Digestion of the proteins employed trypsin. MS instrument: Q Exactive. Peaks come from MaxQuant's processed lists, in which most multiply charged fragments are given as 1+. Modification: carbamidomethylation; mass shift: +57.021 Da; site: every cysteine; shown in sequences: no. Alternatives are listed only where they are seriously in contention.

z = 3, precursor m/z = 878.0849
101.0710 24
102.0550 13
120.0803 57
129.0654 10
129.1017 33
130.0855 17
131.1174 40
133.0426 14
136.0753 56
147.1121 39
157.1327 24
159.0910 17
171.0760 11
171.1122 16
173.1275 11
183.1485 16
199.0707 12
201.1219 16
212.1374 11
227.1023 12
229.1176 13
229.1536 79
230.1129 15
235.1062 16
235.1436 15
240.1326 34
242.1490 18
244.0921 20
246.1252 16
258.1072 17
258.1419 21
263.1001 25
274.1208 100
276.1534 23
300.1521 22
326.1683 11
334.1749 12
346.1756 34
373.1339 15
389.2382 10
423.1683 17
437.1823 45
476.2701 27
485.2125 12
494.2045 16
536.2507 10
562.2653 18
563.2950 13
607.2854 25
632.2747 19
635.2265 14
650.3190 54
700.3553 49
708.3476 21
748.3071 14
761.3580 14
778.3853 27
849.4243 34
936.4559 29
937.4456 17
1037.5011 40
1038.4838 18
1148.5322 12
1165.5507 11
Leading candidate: LCYVALDFDQELQTSAQSSSIEK (very strong)
Modifications: only the fixed ones; Precursor error: -1.7 ppm; Explained intensity: 63%; Source protein: Actin (act1, Q9P3W8); Residues: 184-206
Peak assignments:
147.1121  y1
276.1534  y2
389.2382  y3
476.2701  y4
563.2950  y5
778.3853  y7
849.4243  y8
936.4559  y9
1037.5011  y10
1165.5507  y11
274.1208  b2
437.1823  b3
536.2507  b4
607.2854  b5
129.1017  y1-H2O
130.0855  y1-NH3
258.1419  y2-H2O
761.3580  y7-NH3
1148.5322  y11-NH3
246.1252  a2
171.1122  int VA
173.1275  int SI-CO
201.1219  int SI
229.1176  int LD
230.1129  int QT
235.1062  int DF-CO
242.1490  int LQ
244.0921  int DQ
258.1072  int QE
263.1001  int DF
300.1521  int ALD
334.1749  int YVA
373.1339  int DQE
423.1683  int CYV
494.2045  int CYVA
101.0710  immonium Q
102.0550  immonium E
120.0803  immonium F
133.0426  immonium C(cam)
136.0753  immonium Y